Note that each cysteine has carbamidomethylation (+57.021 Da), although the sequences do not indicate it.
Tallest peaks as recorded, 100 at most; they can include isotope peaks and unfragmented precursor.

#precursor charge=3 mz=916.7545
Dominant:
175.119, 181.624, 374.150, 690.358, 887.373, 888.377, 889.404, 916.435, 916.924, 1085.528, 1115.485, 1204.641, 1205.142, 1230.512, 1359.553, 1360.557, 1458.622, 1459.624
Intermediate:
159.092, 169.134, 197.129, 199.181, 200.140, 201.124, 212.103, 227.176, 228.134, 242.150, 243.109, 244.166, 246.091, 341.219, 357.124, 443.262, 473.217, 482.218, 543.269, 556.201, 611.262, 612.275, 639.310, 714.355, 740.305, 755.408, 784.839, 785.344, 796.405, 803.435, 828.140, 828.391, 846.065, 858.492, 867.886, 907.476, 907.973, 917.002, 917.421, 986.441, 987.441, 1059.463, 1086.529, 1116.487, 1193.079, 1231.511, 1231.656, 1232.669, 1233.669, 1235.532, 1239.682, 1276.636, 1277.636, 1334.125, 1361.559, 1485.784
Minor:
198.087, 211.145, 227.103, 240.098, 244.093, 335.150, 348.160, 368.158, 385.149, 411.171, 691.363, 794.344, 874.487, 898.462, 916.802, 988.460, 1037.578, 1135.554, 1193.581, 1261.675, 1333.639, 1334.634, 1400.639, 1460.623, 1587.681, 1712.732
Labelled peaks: 159.092 -> immonium W, 543.269 -> y11++, 639.310 -> y7, 889.404 -> y9, 986.441 -> y19-H2O++, 988.460 -> y10, 1085.528 -> y11, 1086.529 -> y11 isotope, 1235.532 -> b11, 1400.639 -> y14
What it could be:
- IGWSLDSCSTQLGEEPVSYGYGGTGK	90%
Chemical formula: C119H178N30O43S
Theoretical neutral mass: 2747.2385 Da
Share of listed intensity explained: 9%
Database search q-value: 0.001
Residues whose order the peaks leave open: I1-Q11, G13-E15, S18-Y19, G20-K26

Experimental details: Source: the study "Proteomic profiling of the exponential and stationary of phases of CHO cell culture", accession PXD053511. Origin (species): Cricetulus griseus. Sample details: strain: CHO-K1GS (non-antibody producing); material: cell pellet; medium: CD FortiCHO with 4 mM L-glutamine; treatment: cycloheximide before harvest; dose: 100 µg/ml for 5 min; time: 96 h (exponential phase). Enzyme used for proteolysis: trypsin. How were the spectra acquired? On Orbitrap Eclipse, using HCD.